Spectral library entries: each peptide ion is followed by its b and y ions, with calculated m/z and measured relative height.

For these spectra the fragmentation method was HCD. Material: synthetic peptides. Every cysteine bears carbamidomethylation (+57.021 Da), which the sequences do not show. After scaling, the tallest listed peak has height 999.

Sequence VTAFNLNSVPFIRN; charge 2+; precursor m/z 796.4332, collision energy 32
133.061	6	y1
201.123	77	b2
272.160	43	b3
289.162	108	y2
402.246	37	y3
419.229	22	b4
533.272	38	b5
549.314	24	y4
646.356	999	b6
646.367	999	y5
745.436	124	y6
760.399	10	b7
832.468	240	y7
847.431	15	b8
946.499	483	b9
946.510	483	y8
1059.595	241	y9
1173.637	267	y10
1303.704	17	b12
1320.706	92	y11
1391.743	69	y12

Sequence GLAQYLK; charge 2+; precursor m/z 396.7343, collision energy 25
147.113	84	y1
171.113	298	b2
242.150	31	b3
260.197	76	y2
276.163	3	y4^2+
311.682	40	y5^2+
368.224	32	y6^2+
370.208	5	b4
423.260	150	y3
533.272	5	b5
551.319	115	y4
622.356	999	y5
646.356	3	b6
735.440	2	y6

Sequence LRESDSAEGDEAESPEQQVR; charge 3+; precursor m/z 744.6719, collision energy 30
175.119	144	y1
270.192	27	b2
274.187	70	y2
378.704	458	y6^2+
380.185	23	b7^2+
399.235	17	b3
402.246	93	y3
422.220	209	y7^2+
444.707	76	b8^2+
473.217	27	b9^2+
486.267	13	b4
486.741	13	y8^2+
530.305	175	y4
530.731	180	b10^2+
595.252	173	b11^2+
601.294	124	b5
630.771	87	b12^2+
659.347	110	y5
672.805	14	y12^2+
688.326	107	b6
695.292	27	b13^2+
738.808	19	b14^2+
756.400	999	y6
759.363	258	b7
843.432	667	y7
888.406	274	b8
945.427	108	b9
972.474	360	y8
979.914	13	b18^2+
1043.512	155	y9
1060.454	241	b10
1189.497	195	b11
1260.534	108	b12
1287.581	11	y11
1344.603	14	y12
1389.576	88	b13
1476.609	57	b14

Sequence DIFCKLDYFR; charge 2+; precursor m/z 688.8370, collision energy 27
175.119	387	y1
229.118	456	b2
485.251	553	y3
501.247	450	y7^2+
574.781	999	y8^2+
600.278	200	y4
713.362	682	y5
841.457	441	y6
892.423	256	b7
1001.487	712	y7
1148.556	292	y8